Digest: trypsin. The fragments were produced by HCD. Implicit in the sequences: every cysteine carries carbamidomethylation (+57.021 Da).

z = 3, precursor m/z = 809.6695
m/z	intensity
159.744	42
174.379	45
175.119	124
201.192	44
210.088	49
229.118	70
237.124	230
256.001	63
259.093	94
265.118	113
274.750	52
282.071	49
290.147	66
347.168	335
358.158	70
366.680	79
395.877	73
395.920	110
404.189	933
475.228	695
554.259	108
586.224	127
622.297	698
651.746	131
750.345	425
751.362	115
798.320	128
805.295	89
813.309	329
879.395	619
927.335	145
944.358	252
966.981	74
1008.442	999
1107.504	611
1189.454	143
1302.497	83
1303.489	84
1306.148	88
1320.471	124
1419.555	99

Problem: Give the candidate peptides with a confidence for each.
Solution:
* TYM[Oxidation]SENAMGSTMVEEQFAGGDR [highly likely]

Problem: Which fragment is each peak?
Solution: 175.119 y1, 290.147 y2, 347.168 y3, 404.189 y4, 475.228 y5, 622.297 y6, 750.345 y7, 879.395 y8, 1008.442 y9, 1107.504 y10, 554.259 y10 2+, 265.118 b2, 813.309 b7, 944.358 b8, 1189.454 b11, 1320.471 b12, 1419.555 b13, 366.680 y7-H2O 2+, 927.335 b8-NH3, 1302.497 b12-H2O, 1303.489 b12-NH3, 237.124 a2, 229.118 int. VE, 259.093 int. EE, 358.158 int. VEE

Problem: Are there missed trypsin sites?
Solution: The peptide contains none.